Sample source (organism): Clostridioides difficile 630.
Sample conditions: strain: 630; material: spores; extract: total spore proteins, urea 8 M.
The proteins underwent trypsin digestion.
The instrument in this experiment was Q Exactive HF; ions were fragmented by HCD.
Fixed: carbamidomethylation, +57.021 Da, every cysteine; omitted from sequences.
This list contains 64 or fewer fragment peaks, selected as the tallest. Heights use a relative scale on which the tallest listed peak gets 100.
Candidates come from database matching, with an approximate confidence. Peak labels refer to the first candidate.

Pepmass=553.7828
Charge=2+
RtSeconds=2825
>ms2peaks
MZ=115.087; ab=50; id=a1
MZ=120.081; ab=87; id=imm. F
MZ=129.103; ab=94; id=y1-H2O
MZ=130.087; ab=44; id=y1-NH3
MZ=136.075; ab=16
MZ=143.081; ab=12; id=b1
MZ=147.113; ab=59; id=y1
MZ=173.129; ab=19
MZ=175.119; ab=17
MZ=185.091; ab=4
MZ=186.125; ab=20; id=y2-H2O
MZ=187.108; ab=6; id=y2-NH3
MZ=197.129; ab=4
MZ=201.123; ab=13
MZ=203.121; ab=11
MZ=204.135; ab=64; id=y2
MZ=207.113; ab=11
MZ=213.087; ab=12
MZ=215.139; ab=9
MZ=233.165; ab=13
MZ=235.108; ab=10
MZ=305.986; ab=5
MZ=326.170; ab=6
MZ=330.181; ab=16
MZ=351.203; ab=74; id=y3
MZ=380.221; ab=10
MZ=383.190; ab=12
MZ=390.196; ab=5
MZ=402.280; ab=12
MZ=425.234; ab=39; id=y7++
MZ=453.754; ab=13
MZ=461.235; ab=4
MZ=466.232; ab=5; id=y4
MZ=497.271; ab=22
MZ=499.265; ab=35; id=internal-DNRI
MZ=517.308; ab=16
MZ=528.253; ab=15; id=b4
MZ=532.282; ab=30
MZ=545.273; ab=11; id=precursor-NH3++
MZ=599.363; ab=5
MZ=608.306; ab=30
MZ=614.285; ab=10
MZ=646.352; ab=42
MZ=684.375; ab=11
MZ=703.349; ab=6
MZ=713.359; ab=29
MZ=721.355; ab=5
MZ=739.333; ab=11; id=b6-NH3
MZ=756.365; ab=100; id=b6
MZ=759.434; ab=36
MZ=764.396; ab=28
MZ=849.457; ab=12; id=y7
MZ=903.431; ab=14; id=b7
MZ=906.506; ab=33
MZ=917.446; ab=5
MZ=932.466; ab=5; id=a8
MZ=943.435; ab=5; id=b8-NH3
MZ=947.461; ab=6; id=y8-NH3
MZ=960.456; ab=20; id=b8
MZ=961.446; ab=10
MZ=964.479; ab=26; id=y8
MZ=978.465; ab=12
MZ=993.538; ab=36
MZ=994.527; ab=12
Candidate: [Carbamyl]-VDNRIDFGK (strong, 90%)
Modified residues: carbamylation on the N-terminus; Formula: C47H75N15O16; Precursor error: -0.5 ppm; Matched intensity: 58%; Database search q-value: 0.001; From protein: Spore coat protein (sipL, Q181G7); Organism: Clostridioides difficile; Residues the ladder does not order: N3-R4